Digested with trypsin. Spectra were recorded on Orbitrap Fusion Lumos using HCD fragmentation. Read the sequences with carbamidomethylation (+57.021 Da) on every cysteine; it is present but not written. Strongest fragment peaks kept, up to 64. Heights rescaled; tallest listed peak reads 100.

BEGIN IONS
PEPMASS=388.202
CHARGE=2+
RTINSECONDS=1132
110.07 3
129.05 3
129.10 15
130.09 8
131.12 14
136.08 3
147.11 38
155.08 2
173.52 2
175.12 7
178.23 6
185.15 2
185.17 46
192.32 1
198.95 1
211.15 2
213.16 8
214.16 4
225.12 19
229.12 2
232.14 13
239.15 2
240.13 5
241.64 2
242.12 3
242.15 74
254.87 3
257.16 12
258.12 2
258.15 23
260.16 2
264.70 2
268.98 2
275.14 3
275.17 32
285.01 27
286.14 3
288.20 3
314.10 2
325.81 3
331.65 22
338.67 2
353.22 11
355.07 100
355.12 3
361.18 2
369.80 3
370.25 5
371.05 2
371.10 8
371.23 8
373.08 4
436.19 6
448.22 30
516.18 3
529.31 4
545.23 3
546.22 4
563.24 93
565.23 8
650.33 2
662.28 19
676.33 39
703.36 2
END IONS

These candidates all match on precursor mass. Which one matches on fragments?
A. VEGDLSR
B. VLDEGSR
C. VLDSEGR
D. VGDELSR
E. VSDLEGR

C, i.e. VLDSEGR. Ion types: b and y; matched: 5 for A, 6 for B, 8 for C, 3 for D and 5 for E.

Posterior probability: 99%
Marked peaks: y1 175.12, a2 185.17, b2 213.16, y2 232.14, y6(2+) 338.67, y3 361.18, y4 448.22, y5-H2O 545.23, y5-NH3 546.22, y5 563.24, y6 676.33